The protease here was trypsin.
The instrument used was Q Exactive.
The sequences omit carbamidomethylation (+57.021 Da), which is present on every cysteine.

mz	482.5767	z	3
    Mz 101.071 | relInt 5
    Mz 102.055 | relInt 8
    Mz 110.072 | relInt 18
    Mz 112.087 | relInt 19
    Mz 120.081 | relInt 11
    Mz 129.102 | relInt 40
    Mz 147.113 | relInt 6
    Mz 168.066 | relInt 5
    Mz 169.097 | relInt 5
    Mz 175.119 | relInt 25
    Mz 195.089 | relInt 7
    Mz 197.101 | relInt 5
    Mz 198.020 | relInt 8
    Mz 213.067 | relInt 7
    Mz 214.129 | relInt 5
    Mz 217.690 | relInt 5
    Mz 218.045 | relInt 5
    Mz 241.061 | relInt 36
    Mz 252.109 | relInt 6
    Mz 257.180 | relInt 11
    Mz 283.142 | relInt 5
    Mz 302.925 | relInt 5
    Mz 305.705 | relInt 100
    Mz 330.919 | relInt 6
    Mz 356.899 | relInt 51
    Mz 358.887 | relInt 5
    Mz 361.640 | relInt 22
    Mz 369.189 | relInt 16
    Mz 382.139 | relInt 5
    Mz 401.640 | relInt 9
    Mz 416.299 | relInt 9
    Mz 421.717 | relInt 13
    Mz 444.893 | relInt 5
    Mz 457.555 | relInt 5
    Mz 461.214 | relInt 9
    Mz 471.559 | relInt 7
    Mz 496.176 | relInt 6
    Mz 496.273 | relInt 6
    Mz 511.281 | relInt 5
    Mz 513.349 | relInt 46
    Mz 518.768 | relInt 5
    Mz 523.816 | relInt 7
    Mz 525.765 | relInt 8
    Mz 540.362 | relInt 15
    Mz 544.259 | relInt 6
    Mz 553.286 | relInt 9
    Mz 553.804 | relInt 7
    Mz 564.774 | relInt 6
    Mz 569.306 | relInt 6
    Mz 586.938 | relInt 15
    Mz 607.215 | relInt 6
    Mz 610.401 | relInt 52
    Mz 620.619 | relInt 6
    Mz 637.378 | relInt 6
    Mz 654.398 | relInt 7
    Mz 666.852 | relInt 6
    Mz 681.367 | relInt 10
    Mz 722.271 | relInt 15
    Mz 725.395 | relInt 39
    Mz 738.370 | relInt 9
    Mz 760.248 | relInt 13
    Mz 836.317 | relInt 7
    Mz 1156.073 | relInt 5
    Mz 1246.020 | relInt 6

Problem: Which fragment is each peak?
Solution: 175.119 [y1] | 416.299 [y3] | 513.349 [y4] | 257.180 [y4(2+)] | 610.401 [y5] | 305.705 [y5(2+)] | 496.273 [y8(2+)] | 553.286 [y9(2+)] | 836.317 [b7] | 382.139 [int HED] | 496.176 [int NHED] | 722.271 [int PENHED] | 102.055 [E immonium] | 110.072 [H immonium] | 112.087 [R-NH3 immonium]

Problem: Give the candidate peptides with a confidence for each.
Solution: NPENHEDPPLKR, 0.99

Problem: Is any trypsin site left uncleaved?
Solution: Uncut after K11; total 1.